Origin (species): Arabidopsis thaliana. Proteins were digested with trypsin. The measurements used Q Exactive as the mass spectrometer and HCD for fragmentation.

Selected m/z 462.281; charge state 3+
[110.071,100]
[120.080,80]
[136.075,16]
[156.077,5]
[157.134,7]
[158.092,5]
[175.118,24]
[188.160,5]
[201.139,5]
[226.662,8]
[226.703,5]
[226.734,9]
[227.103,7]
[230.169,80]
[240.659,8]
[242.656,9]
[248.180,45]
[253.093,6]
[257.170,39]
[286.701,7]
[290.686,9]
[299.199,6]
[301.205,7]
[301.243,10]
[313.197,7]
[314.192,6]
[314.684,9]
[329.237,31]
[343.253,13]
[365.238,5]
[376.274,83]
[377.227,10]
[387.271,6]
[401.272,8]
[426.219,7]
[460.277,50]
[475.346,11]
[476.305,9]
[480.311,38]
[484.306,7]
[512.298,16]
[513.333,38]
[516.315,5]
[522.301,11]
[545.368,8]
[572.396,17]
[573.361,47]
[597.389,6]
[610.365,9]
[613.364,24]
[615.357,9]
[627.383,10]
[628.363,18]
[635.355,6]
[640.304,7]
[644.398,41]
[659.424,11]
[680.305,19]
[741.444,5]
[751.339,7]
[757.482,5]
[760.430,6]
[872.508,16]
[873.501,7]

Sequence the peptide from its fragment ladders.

Precursor m/z = 462.281, charge = 3+, neutral mass = 1383.821 Da.

y ions read from the C-terminal end; the starting point is water plus a proton (19.018):
y1 376.274: +357.256 = K(+229.16)
y2 513.333: +137.059 = H
y3 628.363: +115.030 = D
y4 741.444: +113.081 = L/I
Last y ion to whole peptide (MH+): 643.38 = a gap, not read here

We read the b series from the N-terminus, starting from a proton (1.007):
b1 329.237: +328.230 = V with the terminal +229.16
b2 460.277: +131.040 = M
b3 573.361: +113.084 = L/I
b4 644.398: +71.037 = A
b5 757.482: +113.084 = L/I
b6 872.508: +115.026 = D
MH+ minus water minus the last b ion: 494.31 = a gap consistent with H + K(+229.16)

This spectrum was matched to [TMT6plex]-VMIALDHK[TMT6plex], which has a computed mass of 1383.831 Da. The ladders do not distinguish L from I.

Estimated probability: 0.99
Peak labels:
immonium H: 110.071
y1+: 376.274
intact tag: 230.169
b2+: 460.277
b3+: 573.361
b4+: 644.398
y2++: 257.170
y2+: 513.333
b1+: 329.237
y3+: 628.363
b6+: 872.508
a1+: 301.243
y3++: 314.684
a3+: 545.368
b6+ isotope: 873.501
internal DH: 253.093
y4+: 741.444
b5+: 757.482